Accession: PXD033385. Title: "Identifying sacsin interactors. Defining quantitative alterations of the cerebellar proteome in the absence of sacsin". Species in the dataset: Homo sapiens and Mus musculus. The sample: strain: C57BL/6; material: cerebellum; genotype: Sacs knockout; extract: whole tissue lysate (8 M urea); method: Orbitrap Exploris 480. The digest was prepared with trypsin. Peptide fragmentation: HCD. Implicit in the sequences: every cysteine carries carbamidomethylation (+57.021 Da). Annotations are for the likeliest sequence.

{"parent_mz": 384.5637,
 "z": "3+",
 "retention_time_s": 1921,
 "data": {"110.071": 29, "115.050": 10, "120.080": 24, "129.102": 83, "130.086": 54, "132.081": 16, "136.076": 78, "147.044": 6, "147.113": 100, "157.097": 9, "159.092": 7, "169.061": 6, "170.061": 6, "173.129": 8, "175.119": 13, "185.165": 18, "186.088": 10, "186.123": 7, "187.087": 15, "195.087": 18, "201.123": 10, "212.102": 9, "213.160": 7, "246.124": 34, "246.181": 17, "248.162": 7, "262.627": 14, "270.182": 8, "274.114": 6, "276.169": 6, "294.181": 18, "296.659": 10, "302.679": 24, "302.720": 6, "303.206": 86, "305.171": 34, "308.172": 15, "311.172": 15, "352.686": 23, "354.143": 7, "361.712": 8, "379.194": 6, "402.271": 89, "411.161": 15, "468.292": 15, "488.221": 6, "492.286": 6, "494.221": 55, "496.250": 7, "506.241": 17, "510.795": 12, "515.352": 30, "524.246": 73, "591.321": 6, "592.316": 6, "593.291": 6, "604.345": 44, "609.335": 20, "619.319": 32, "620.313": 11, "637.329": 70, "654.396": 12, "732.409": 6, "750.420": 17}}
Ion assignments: 147.113 (y1 +K); 246.181 (y2 +V); 303.206 (y3 +G); 402.271 (y4 +V); 515.352 (y5 +L); 308.172 (b3 +LGH); 524.246 (b5 +TD); 262.627 (b5^2+); 637.329 (b6 +I); 750.420 (b7 +L); 129.102 (y1-H2O); 130.086 (y1-NH3); 510.795 (y10-H2O^2+); 506.241 (b5-H2O); 619.319 (b6-H2O); 732.409 (b7-H2O); 496.250 (a5); 609.335 (a6); 157.097 (internal VG); 185.165 (internal LV-CO); 195.087 (internal GH); 213.160 (internal LV); 270.182 (internal LVG); 354.143 (internal HTD); 411.161 (internal GHTD); 110.071 (imm. H)
Assignment: LGHTDILVGVK
Assignment confidence: 0.99
Calculated monoisotopic mass: 1150.6710 Da; Precursor mass error: -1.5 ppm; Matched intensity: 59%; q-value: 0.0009; Precursor neutral mass: 1150.669 Da; Order taken from the database: L1-H3, T4-D5